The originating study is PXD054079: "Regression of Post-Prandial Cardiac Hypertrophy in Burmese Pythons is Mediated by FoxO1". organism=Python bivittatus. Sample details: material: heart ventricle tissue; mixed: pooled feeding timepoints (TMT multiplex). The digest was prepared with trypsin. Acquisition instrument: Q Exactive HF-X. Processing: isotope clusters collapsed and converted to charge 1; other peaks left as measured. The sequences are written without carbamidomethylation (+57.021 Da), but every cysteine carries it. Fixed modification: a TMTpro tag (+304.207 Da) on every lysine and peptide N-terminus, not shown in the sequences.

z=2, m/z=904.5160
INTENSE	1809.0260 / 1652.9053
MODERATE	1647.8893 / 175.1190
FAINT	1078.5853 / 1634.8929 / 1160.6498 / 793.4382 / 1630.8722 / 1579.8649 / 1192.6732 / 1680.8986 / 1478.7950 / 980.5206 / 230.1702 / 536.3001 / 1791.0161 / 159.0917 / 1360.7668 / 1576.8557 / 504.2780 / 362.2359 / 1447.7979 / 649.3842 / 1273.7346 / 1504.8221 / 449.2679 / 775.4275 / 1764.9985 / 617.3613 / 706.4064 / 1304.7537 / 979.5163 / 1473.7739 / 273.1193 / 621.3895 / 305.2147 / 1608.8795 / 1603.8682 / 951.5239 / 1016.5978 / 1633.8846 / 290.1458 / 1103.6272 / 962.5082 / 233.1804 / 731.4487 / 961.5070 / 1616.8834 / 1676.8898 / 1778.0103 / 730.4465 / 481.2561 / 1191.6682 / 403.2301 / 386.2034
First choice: GSSLGSWVLLTIDR 99%
Mods: only the fixed ones | Molecular formula: C75[13C]7H135N19[15N]2O24 | Intensity explained: 21% | Bonds covered: 13 of 13 | Species: Python bivittatus | Neutral mass: 1807.017 Da
Fragment annotation: 159.0917: imm. W, 175.1190: y1+, 273.1193: y2-NH3+, 290.1458: y2+, 305.2147: whole tag, 362.2359: b1+, 386.2034: y3-NH3+, 403.2301: y3+, 449.2679: b2+, 504.2780: y4+, 536.3001: b3+, 617.3613: y5+, 621.3895: a4+, 649.3842: b4+, 706.4064: b5+, 730.4465: y6+, 775.4275: b6-H2O+, 793.4382: b6+, 951.5239: a7+, 961.5070: b7-H2O+, 962.5082: b7-H2O+ isotope, 979.5163: b7+, 1078.5853: b8+, 1191.6682: b9+, 1304.7537: b10+